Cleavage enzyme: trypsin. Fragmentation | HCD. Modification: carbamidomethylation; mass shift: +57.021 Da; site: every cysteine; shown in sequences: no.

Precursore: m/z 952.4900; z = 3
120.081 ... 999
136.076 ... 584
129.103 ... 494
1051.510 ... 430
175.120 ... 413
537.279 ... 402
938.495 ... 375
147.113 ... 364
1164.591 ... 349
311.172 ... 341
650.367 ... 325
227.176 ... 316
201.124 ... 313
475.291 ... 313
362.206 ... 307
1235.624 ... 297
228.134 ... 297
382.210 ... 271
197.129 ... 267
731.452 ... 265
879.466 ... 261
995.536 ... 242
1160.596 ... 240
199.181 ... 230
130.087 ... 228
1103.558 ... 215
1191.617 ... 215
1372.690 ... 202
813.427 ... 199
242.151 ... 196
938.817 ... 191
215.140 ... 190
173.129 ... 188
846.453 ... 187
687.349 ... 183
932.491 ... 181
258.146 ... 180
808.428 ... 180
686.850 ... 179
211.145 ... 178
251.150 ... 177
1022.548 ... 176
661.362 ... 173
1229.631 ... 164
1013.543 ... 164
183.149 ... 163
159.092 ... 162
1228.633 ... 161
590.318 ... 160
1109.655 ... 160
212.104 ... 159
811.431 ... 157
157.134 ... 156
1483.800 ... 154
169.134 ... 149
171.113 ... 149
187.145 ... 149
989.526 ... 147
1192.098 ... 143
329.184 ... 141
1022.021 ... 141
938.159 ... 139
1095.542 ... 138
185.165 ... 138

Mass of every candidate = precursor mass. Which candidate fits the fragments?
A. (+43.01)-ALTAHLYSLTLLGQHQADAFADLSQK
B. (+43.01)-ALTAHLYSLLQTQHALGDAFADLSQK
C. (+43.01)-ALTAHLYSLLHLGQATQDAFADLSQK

The answer is B. The matched b and y ions number 16 for A, 23 for B and 16 for C.

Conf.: almost certain
Annotation:
* 120.081 = immonium F
* 136.076 = immonium Y
* 129.103 = y1-H2O
* 1051.510 = y10
* 537.279 = b5
* 147.113 = y1
* 1164.591 = y11
* 311.172 = b3-H2O
* 650.367 = b6
* 227.176 = int(LL)
* 201.124 = int(SL)
* 475.291 = y4
* 362.206 = y3
* 1235.624 = y12
* 228.134 = b2
* 382.210 = b4-H2O
* 197.129 = int(LT-H2O)
* 879.466 = y8
* 995.536 = b9-H2O
* 199.181 = int(LL-CO)
* 130.087 = y1-NH3
* 1103.558 = y20(2+)
* 1372.690 = y13
* 813.427 = b7
* 242.151 = int(LQ)
* 215.140 = int(LT)
* 173.129 = int(SL-CO)
* 846.453 = b15(2+)
* 687.349 = y13(2+) 13C
* 258.146 = y2-NH3
* 808.428 = y7
* 686.850 = y13(2+)
* 251.150 = int(HL)
* 661.362 = y6
* 1013.543 = b9
* 1228.633 = y22(2+)
* 590.318 = y5
* 1483.800 = b13
* 171.113 = int(LG)
* 187.145 = int(LT-CO)
* 329.184 = b3
* 1022.021 = y19(2+)